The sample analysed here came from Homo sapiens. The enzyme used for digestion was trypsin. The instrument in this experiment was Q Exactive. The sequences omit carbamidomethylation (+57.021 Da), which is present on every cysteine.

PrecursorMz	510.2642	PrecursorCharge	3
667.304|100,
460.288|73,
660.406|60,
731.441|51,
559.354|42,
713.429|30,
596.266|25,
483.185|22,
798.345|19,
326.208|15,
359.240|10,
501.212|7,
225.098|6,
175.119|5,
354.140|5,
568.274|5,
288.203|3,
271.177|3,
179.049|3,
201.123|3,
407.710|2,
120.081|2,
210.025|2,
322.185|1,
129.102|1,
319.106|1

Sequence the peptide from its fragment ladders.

Since the precursor at m/z 510.2642 has charge 3+, its neutral mass is 1527.771 Da.

Here is the y series, read from the C-terminus and starting from water plus a proton (19.018):
y1 175.119: +156.101 = R
y2 288.203: +113.084 = L/I
y3 359.240: +71.037 = A
y4 460.288: +101.048 = T
y5 559.354: +99.066 = V
y6 660.406: +101.052 = T
y7 731.441: +71.035 = A
The last y ion falls 797.34 short of MH+, which corresponds to residues not identified by this step

From the N-terminus, the b series, with one proton (1.007) as its origin:
b2 225.098: +224.091 = a gap that may be H + S (this step gives no order)
b3 354.140: +129.042 = E
b4 483.185: +129.045 = E
b5 596.266: +113.081 = L/I
b6 667.304: +71.038 = A
b7 798.345: +131.041 = M

Result: (224.091 Da)EELAMATVTALR, incomplete where a mass is shown. Each L may be isoleucine.

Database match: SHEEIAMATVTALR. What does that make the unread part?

The gap of 224.091 is SH, calculated 224.091.
Whole peptide: calculated 1527.772 Da, measured 1527.771.

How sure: very high
Interpreted peaks: 175.119 y1; 201.123 int TV; 225.098 b2; 271.177 y2-NH3; 288.203 y2; 354.140 b3; 359.240 y3; 460.288 y4; 483.185 b4; 559.354 y5; 568.274 a5; 596.266 b5; 660.406 y6; 667.304 b6; 713.429 y7-H2O; 731.441 y7; 798.345 b7